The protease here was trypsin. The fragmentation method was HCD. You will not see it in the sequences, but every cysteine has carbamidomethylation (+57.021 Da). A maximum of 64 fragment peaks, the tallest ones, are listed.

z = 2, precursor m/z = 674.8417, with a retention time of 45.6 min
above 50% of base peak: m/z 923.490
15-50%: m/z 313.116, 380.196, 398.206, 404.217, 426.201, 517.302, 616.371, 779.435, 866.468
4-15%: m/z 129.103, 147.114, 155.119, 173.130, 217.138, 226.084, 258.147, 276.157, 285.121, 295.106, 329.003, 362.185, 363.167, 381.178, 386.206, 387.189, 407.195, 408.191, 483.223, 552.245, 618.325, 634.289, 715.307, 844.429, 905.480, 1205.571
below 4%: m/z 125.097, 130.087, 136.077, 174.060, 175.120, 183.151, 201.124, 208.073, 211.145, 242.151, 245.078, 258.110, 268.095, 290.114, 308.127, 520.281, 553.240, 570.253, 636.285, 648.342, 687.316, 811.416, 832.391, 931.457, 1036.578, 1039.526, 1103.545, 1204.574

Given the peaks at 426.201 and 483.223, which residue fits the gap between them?
The gap is 57.022, which matches glycine (G), residue mass 57.021.

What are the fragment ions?
y1 at 147.11; y2 at 276.16; y3 at 404.22; y4 at 517.30; y5 at 616.37; y6 at 779.44; y7 at 866.47; y8 at 923.49; y9 at 1036.58; b2 at 226.08; b3 at 313.12; b4 at 426.20; b5 at 483.22; b6 at 570.25; b8 at 832.39; y1-H2O at 129.10; y1-NH3 at 130.09; y2-H2O at 258.15; y3-H2O at 386.21; y3-NH3 at 387.19; y8-H2O at 905.48; b2-H2O at 208.07; b3-H2O at 295.11; b4-H2O at 408.19; b6-H2O at 552.25; b7-H2O at 715.31; a3 at 285.12; a4 at 398.21; internal SI-CO at 173.13; internal SI at 201.12; internal LQ at 242.15; internal QE at 258.11; internal GSY-H2O at 290.11; internal GSY at 308.13; internal GSYV at 407.20; immonium Y at 136.08

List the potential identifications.
(-17.03)-QNSIGSYVLQEK [0.99]

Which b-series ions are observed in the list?
b2, b3, b4, b5, b6 and b8.

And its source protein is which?
ZZ-type zinc finger-containing protein 3 (ZZZ3, Q8IYH5), residues 226 to 237.

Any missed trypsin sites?
None were missed.